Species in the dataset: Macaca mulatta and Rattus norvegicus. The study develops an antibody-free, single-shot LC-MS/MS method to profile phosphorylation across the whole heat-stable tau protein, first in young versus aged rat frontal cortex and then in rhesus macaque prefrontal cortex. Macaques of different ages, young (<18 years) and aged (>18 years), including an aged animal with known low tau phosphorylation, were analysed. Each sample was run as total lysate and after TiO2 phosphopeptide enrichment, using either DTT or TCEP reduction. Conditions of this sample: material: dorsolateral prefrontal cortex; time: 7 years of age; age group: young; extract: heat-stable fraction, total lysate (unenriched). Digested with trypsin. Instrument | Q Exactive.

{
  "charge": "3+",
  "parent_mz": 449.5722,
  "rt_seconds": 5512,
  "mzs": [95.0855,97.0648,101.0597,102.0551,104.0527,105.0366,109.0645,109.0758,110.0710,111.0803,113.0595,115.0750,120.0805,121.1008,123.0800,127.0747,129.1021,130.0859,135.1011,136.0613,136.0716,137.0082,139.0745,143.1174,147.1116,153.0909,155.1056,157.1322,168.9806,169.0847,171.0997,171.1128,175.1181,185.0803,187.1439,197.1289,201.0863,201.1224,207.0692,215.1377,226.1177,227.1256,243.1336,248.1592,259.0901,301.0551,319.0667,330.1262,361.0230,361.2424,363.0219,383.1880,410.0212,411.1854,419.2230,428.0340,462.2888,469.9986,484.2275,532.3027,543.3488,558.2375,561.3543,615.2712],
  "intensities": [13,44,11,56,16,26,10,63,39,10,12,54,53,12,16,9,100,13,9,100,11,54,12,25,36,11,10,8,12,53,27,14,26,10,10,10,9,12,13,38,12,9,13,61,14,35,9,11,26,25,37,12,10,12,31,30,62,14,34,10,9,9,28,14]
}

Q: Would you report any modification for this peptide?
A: Negative.

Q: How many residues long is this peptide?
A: Its length is 12 residues.

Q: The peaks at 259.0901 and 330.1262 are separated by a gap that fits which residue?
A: The difference is 71.0361, which corresponds to alanine (A), residue mass 71.0371.

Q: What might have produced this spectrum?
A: EEAVEEVVTITK
Match probability: 99%

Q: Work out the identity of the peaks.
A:
- 147.1116: y1
- 248.1592: y2
- 361.2424: y3
- 462.2888: y4
- 561.3543: y5
- 259.0901: b2
- 330.1262: b3
- 558.2375: b5
- 129.1021: y1-18
- 130.0859: y1-17
- 543.3488: y5-18
- 411.1854: b4-18
- 102.0551: a1

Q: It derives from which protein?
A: Neurofilament medium polypeptide (NEFM, F6XT64, Macaca mulatta), residues 743 to 754; it is shared, with other genes numbering 1.

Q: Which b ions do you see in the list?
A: b2, b3 and b5.

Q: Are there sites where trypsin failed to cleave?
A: No site was missed.